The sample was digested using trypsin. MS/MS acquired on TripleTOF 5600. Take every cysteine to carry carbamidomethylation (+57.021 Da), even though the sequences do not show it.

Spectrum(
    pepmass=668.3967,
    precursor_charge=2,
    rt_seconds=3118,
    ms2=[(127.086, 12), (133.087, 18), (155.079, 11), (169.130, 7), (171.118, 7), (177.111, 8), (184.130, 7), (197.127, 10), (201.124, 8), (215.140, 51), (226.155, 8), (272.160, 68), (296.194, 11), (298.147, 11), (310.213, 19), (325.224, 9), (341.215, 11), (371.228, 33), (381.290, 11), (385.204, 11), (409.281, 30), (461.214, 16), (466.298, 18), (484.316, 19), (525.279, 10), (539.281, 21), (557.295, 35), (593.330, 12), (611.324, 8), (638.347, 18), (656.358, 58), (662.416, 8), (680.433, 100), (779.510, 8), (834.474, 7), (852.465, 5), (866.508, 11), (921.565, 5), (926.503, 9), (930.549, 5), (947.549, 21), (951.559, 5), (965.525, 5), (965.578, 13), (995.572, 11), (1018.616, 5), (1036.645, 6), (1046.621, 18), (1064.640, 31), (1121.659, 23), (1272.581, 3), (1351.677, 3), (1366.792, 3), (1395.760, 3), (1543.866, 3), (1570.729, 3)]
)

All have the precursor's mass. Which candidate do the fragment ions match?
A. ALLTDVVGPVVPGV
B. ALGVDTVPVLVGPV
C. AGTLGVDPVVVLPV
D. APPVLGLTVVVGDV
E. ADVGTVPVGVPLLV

B, sequence ALGVDTVPVLVGPV. Matched b and y fragment ions: 5 for A, 13 for B, 2 for C, 0 for D and 0 for E.

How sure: confident
Assignments:
- 197.127: y2-H2O
- 201.124: TV internal
- 215.140: y2
- 272.160: y3
- 310.213: PVL internal
- 341.215: b4
- 371.228: y4
- 409.281: VPVL internal
- 484.316: y5
- 539.281: b6-H2O
- 557.295: b6
- 638.347: b7-H2O
- 656.358: b7
- 680.433: y7
- 779.510: y8
- 834.474: b9-H2O
- 947.549: b10-H2O
- 965.578: b10
- 995.572: y10
- 1036.645: a11
- 1046.621: b11-H2O
- 1064.640: b11
- 1121.659: b12